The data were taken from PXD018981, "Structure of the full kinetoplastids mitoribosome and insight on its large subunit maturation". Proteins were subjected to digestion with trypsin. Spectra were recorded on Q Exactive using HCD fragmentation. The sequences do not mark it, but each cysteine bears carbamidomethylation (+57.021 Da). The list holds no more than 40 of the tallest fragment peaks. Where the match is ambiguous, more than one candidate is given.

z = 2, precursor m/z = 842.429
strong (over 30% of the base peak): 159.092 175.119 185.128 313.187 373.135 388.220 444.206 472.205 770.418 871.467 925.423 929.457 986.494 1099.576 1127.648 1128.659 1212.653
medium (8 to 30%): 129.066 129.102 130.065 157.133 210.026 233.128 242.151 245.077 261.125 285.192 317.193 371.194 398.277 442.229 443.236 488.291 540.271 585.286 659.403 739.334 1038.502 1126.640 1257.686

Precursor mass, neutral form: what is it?
First m/z − 1.00728, then × 2: 1682.843 Da.

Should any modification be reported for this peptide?
No, none to report.

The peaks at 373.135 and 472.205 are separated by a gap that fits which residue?
Peak-to-peak difference 99.070; matches valine (V), residue mass 99.068.

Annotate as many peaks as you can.
ion	m/z
y1 +R	175.119
y3 +AA	317.193
y8	770.418
y9 +T	871.467
y10 +D	986.494
y11 +L	1099.576
y12 +L	1212.653
b2 +GA	129.066
b4 +ED	373.135
b5 +V	472.205
b6 +L	585.286
a5	444.206
internal AL-CO	157.133
internal AL	185.128
internal ALG	242.151
internal ED	245.077

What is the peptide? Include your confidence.
GAEDVLLDTPALGDAAR (prob. 99%)

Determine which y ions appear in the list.
y1, y3, y8, y9, y10, y11 and y12.

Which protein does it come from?
Uncharacterized protein (LtaPh_3023500, A0A640KM91, Leishmania tarentolae), residues 177 to 193.

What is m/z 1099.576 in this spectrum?
m/z 1099.576 = y11; the last 11 residues (LDTPALGDAAR), charge 1+.